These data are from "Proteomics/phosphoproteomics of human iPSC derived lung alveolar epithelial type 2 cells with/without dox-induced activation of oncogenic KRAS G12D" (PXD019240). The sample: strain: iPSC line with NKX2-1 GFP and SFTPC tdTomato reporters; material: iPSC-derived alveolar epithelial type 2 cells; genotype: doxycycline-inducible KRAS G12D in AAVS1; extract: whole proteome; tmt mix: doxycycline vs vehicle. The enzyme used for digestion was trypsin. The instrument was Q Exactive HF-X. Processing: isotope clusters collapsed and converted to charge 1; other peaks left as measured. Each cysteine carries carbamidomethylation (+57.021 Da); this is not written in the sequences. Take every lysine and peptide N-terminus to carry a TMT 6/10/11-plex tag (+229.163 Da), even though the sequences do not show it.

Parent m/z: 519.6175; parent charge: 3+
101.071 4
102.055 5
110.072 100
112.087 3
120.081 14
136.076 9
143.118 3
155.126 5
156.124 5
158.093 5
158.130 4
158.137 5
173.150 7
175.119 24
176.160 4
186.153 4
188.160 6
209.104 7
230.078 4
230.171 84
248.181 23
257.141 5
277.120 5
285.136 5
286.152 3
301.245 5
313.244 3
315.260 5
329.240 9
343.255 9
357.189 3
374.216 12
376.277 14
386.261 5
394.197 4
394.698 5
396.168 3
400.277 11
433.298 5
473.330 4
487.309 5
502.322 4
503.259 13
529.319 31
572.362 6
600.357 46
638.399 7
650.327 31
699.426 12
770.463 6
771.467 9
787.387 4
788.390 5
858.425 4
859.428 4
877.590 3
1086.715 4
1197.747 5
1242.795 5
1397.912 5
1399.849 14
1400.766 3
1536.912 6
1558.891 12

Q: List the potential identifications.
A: VAEAVAHFEAQR, 0.99

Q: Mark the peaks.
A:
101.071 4 immonium Q
102.055 5 immonium E
110.072 100 immonium H
112.087 3 immonium R-NH3
120.081 14 immonium F
136.076 9 unassigned
143.118 3 unassigned
155.126 5 unassigned
156.124 5 unassigned
158.093 5 y1-NH3
158.130 4 unassigned
158.137 5 unassigned
173.150 7 unassigned
175.119 24 y1
176.160 4 unassigned
186.153 4 unassigned
188.160 6 unassigned
209.104 7 int AH
230.078 4 unassigned
230.171 84 tag ion
248.181 23 unassigned
257.141 5 int HF-CO
277.120 5 int FE
285.136 5 int HF
286.152 3 y2-NH3
301.245 5 a1
313.244 3 unassigned
315.260 5 unassigned
329.240 9 b1
343.255 9 unassigned
357.189 3 y3-NH3
374.216 12 y3
376.277 14 unassigned
386.261 5 unassigned
394.197 4 y6^2
394.698 5 unassigned
396.168 3 unassigned
400.277 11 b2
433.298 5 unassigned
473.330 4 unassigned
487.309 5 unassigned
502.322 4 unassigned
503.259 13 y4
529.319 31 b3
572.362 6 a4
600.357 46 b4
638.399 7 unassigned
650.327 31 y5
699.426 12 b5
770.463 6 b6
771.467 9 unassigned
787.387 4 y6
788.390 5 unassigned
858.425 4 y7
859.428 4 y7 M+1
877.590 3 unassigned
1086.715 4 unassigned
1197.747 5 unassigned
1242.795 5 unassigned
1397.912 5 unassigned
1399.849 14 unassigned
1400.766 3 unassigned
1536.912 6 unassigned
1558.891 12 unassigned

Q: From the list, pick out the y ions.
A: y1, y3, y4, y5, y6 and y7.

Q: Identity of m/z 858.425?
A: m/z 858.425 is labelled y7, which refers to the last 7 residues (AHFEAQR), charge 1+.